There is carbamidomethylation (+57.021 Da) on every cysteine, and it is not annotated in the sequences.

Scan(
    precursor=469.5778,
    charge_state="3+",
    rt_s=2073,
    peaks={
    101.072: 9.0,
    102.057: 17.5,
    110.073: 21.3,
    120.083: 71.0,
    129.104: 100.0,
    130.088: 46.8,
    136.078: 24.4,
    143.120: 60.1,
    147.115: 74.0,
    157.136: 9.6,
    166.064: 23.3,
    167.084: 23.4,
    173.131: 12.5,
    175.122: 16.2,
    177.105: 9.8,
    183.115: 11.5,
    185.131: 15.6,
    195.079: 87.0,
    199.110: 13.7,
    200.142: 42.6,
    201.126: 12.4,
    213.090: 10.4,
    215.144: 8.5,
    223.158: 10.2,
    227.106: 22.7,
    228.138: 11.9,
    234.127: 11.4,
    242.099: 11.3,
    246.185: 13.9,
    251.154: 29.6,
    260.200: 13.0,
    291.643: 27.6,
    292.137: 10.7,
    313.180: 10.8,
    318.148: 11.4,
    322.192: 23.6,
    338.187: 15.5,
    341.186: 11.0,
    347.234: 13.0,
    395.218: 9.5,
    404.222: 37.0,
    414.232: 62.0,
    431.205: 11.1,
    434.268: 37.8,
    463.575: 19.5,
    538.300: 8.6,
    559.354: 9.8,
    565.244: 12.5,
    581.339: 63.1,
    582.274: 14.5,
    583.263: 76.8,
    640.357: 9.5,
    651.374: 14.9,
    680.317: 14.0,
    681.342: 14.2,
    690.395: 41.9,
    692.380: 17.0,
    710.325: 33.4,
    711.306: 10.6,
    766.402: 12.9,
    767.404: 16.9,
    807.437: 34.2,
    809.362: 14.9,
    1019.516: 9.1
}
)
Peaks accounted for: a1 101.072 | imm(E) 102.057 | imm(F) 120.083 | y1-H2O 129.104 | y1-NH3 130.088 | y1 147.115 | b4-H2O²⁺ 234.127 | b2-H2O 242.099 | y2 246.185 | b5-H2O²⁺ 291.643 | b5-NH3²⁺ 292.137 | int KPD 341.186 | y3 347.234 | y7-H2O²⁺ 395.218 | y7²⁺ 404.222 | y4 434.268 | prec-H2O³⁺ 463.575 | y5 581.339 | b5-H2O 582.274 | b5-NH3 583.263 | b6-NH3 680.317 | y7 807.437 | b7-NH3 809.362 | y9 1019.516
Plausible peptides:
* QMKPDPEFSTVK, probability 0.99
Monoisotopic mass: 1405.6912 Da; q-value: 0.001; Measured neutral mass: 1405.712 Da

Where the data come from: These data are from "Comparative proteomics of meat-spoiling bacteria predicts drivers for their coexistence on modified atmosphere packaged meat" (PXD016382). Sample details: material: bacterial cells; medium: meat simulation medium; time: exponential growth phase. Digestion of the proteins employed trypsin. How were the spectra acquired? On Q Exactive HF-X, using HCD.